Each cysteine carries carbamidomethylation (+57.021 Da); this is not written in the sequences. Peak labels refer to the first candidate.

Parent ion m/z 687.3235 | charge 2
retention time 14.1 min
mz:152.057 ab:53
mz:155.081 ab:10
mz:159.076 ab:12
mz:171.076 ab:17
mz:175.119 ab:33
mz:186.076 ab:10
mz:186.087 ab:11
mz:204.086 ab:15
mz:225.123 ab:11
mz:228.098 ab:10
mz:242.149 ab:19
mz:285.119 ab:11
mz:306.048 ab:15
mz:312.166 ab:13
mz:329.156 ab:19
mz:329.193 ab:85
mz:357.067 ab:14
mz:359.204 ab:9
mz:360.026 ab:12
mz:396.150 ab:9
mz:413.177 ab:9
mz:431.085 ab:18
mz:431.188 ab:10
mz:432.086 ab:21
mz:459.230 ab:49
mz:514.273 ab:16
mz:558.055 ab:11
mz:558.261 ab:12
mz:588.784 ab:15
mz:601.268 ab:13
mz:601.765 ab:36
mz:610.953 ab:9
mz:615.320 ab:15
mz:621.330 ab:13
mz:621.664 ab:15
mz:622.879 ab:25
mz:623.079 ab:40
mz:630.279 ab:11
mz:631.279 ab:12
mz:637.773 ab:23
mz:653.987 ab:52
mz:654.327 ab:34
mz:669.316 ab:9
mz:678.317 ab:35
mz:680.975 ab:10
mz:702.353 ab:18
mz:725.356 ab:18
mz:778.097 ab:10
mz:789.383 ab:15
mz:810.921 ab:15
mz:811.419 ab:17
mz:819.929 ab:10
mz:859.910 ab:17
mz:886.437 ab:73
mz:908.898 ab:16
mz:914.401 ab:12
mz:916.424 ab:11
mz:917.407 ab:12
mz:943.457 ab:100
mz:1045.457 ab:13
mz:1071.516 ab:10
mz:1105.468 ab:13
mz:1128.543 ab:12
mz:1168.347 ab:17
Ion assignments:
| m/z | ion |
|---|---|
| 175.119 | y1 |
| 329.193 | y3 |
| 514.273 | y5 |
| 615.320 | y6 |
| 702.353 | y7 |
| 789.383 | y8 |
| 886.437 | y9 |
| 943.457 | y10 |
| 1071.516 | y11 |
| 1128.543 | y12 |
| 159.076 | b2 |
| 431.188 | b5 |
| 1045.457 | b12 |
| 312.166 | y3-NH3 |
| 228.098 | b3-H2O |
| 285.119 | b4-H2O |
| 413.177 | b5-H2O |
| 678.317 | p-H2O++ |
Peptide: TGSGQGPSSTGQPGR
How sure: 99%
Next best: none found
Calculated mass: 1372.6331 Da
Share of listed intensity explained: 38%
Bonds covered: 11 of 14

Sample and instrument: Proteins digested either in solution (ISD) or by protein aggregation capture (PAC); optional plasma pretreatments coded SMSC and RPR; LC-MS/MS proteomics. Protein cleavage by trypsin. The technique used to fragment the peptides was HCD.